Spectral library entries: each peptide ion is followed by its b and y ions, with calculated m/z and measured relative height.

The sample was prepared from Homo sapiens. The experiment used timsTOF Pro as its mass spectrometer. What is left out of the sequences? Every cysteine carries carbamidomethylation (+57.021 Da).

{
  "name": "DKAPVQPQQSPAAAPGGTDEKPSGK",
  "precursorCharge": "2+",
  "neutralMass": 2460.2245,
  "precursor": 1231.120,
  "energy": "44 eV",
  "masses": [388.22,639.35,645.36,975.47,992.52,1072.53,1079.55],
  "heights": [45.3,100.0,51.2,25.6,29.1,11.6,31.4],
  "ion": ["y4","b6","y6","y10","b9","y11","b10"]
}

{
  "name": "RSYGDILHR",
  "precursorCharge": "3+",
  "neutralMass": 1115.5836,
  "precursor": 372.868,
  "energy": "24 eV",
  "masses": [244.14,312.18,407.20,425.26,437.23,464.23,538.35,579.25,653.37,692.34,710.39],
  "heights": [16.0,16.7,16.7,15.8,8.3,21.0,39.3,100.0,9.0,19.2,14.9],
  "ion": ["b2","y2","b3","y3","y7^2","b4","y4","b5","y5","b6","y6"]
}

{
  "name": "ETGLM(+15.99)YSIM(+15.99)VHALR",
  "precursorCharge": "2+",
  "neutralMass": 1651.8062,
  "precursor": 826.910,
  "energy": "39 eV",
  "masses": [288.12,288.20,359.24,401.20,496.30,548.24,595.37,711.30,742.40,855.49,942.52,1058.45,1105.58,1252.62],
  "heights": [37.6,58.2,40.0,44.8,100.0,35.8,37.0,21.8,66.1,27.9,30.9,13.3,22.4,19.4],
  "ion": ["b3","y2","y3","b4","y4","b5","y5","b6","y6","y7","y8","b9","y9","y10"]
}

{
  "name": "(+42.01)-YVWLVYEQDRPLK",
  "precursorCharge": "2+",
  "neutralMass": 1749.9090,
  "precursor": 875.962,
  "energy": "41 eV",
  "masses": [305.15,357.25,491.23,513.35,604.31,628.38,703.38,756.44,866.44,885.48,995.49,1048.54,1147.61,1238.57,1260.69,1446.77],
  "heights": [65.1,52.3,67.0,67.0,61.5,45.9,51.4,68.8,22.0,56.0,100.0,58.7,49.5,21.1,59.6,37.6],
  "ion": ["b2","y3","b3","y4","b4","y5","b5","y6","b6","y7","b7","y8","y9","b9","y10","y11"]
}

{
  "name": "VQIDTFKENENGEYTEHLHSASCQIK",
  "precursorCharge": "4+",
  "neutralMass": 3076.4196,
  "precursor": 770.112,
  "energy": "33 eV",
  "masses": [228.13,260.20,341.22,456.25,465.73,522.27,548.29,557.29,602.80,706.36,787.38,793.39,851.90,880.41,930.45,937.43,1001.95,1043.53,1058.97,1075.54,1123.49,1180.59,1187.54],
  "heights": [45.3,73.6,60.4,46.2,100.0,61.3,75.5,46.2,63.2,26.4,50.0,38.7,49.0,32.1,42.5,82.1,55.7,49.0,35.8,12.3,60.4,37.7,54.7],
  "ion": ["b2","y2","b3","b4","y8^2","y9^2","y4","b5","b10^2","y6","y13^2","y7","y14^2","y15^2","y8","y16^2","y17^2","y9","y18^2","b9","y19^2","y10","y20^2"]
}

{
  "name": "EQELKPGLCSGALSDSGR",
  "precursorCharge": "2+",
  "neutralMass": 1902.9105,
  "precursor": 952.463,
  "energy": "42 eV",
  "masses": [319.17,387.15,500.24,628.33,634.32,762.37,782.40,849.41,1276.59,1383.69,1404.69],
  "heights": [43.6,100.0,80.5,31.6,38.4,18.8,38.4,26.3,46.6,8.3,18.8],
  "ion": ["y3","b3","b4","b5","y6","y8","b7","y9","y13","b13","y14"]
}

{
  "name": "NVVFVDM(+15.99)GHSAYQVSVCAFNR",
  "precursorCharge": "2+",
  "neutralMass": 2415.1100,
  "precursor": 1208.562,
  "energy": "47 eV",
  "masses": [313.19,436.23,507.27,667.30,821.39,853.40,878.41,952.47,1080.53,1102.50,1173.54,1563.73],
  "heights": [55.5,30.7,49.6,100.0,21.2,21.2,22.6,35.0,29.9,33.6,19.0,34.3],
  "ion": ["b3","y3","y4","y5","b7","y7","b8","y8","y9","b10","b11","b14"]
}

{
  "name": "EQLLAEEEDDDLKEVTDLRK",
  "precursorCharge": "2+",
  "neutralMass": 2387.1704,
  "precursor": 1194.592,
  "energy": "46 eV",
  "masses": [258.11,416.30,632.37,684.36,731.44,860.48,1101.66,1704.83],
  "heights": [60.0,100.0,75.0,46.2,71.2,88.8,30.0,27.5],
  "ion": ["b2","y3","y5","b6","y6","y7","y9","y14"]
}

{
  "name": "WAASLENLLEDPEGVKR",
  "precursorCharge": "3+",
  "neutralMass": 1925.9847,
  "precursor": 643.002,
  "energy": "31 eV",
  "masses": [258.12,329.16,343.20,459.30,521.78,588.35,685.40,699.86,756.41,772.36,799.92,800.43,835.44,870.96,929.47,1042.55,1269.68],
  "heights": [33.9,79.3,50.4,47.1,38.8,22.3,100.0,53.7,64.5,47.9,32.2,90.9,47.9,47.1,36.4,8.3,21.5],
  "ion": ["b2","b3","y6^2","y4","y9^2","y5","y6","y12^2","y13^2","b7","y14^2","y7","y15^2","y16^2","y8","y9","y11"]
}

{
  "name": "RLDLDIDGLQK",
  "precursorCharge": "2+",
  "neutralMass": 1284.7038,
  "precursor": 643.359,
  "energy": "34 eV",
  "masses": [385.22,445.28,613.33,726.41,841.44,898.46,1011.55,1139.61],
  "heights": [38.2,63.2,80.9,67.6,30.9,100.0,63.2,32.3],
  "ion": ["b3","y4","b5","b6","b7","b8","b9","b10"]
}

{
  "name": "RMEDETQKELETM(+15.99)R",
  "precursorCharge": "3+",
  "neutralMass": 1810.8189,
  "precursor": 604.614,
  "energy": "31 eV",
  "masses": [288.15,331.13,381.66,417.19,423.20,461.74,525.77,532.22,552.24,574.26,576.29,630.80,640.81,661.26,665.33,695.32,745.84,762.31,794.37,819.36,890.37,922.47,1018.46,1050.52],
  "heights": [31.0,28.3,52.2,32.1,6.5,100.0,28.3,52.7,37.0,58.7,26.6,34.2,17.4,59.8,54.9,27.2,23.4,32.1,67.4,15.2,45.7,23.9,33.2,28.3],
  "ion": ["b2","b5^2","b6^2","b3","y3","y7^2","y8^2","b4","y4","b9^2","y9^2","b10^2","y10^2","b5","y5","b11^2","b12^2","b6","y6","b13^2","b7","y7","b8","y8"]
}

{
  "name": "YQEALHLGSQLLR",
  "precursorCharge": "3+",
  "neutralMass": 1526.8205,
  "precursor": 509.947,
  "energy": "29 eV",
  "masses": [288.20,292.13,401.29,421.17,462.27,492.21,500.25,518.82,529.35,554.34,605.29,616.38,618.86,673.40,682.89,786.48,923.54,1036.63,1107.66],
  "heights": [14.3,7.0,12.2,5.2,32.8,4.8,11.7,10.7,11.1,17.2,12.2,12.4,23.5,100.0,11.1,65.2,32.2,14.6,2.2],
  "ion": ["y2","b2","y3","b3","y8^2","b4","b9^2","y9^2","y4","y10^2","b5","y5","y11^2","y6","y12^2","y7","y8","y9","y10"]
}

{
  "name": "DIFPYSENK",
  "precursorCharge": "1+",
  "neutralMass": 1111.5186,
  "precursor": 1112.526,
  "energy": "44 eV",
  "masses": [229.12,261.16,376.19,390.20,477.23,737.35,852.38,884.41,997.50],
  "heights": [79.5,81.9,100.0,72.3,14.5,71.1,71.1,69.9,67.5],
  "ion": ["b2","y2","b3","y3","y4","y6","b7","y7","y8"]
}